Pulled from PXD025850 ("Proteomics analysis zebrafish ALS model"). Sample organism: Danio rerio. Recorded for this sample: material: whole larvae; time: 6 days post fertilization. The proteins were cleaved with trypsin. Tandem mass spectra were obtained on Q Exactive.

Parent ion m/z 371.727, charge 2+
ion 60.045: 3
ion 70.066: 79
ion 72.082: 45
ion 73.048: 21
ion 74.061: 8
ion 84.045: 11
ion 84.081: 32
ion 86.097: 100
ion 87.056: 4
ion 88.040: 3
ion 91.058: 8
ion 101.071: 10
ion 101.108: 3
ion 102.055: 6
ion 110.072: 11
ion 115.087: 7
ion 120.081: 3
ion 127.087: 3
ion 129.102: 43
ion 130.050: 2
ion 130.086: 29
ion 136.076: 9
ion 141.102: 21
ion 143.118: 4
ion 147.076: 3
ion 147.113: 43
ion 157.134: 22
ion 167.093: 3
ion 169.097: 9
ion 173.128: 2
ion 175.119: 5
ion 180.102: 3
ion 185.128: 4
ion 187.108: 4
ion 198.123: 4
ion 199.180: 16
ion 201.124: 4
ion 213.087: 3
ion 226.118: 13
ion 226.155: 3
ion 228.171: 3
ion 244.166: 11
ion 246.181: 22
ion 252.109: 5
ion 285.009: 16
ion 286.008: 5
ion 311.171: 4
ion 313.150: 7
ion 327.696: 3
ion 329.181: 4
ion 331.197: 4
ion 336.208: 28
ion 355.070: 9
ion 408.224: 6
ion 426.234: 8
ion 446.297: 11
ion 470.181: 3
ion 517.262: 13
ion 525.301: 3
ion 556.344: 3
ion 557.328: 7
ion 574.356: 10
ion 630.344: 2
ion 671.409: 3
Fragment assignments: 60.045 immonium S, 70.066 immonium P, 72.082 immonium V, 84.045 immonium Q-NH3, 84.081 immonium K-NH3, 86.097 immonium L/I, 101.071 immonium Q, 101.108 immonium K, 129.102 y1-H2O, 130.086 y1-NH3, 141.102 a2, 147.113 y1, 169.097 b2, 173.128 int(SI-CO), 198.123 int(PQ-CO), 201.124 int(SI), 226.118 int(PQ), 228.171 y2-H2O, 246.181 y2, 311.171 int(QSI-H2O), 313.150 int(PQS), 327.696 y6-NH3²⁺, 329.181 int(QSI), 336.208 y6²⁺, 426.234 int(PQSI), 446.297 y4, 525.301 int(PQSIV), 556.344 y5-H2O, 557.328 y5-NH3, 574.356 y5, 671.409 y6
Match: APQSIVK (secure)
Formula: C33H59N9O10
Share of listed intensity explained: 71%
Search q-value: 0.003
Protein's organism: Danio rerio
Observed mass: 741.439 Da
Order not fixed by the main ion series: S4-I5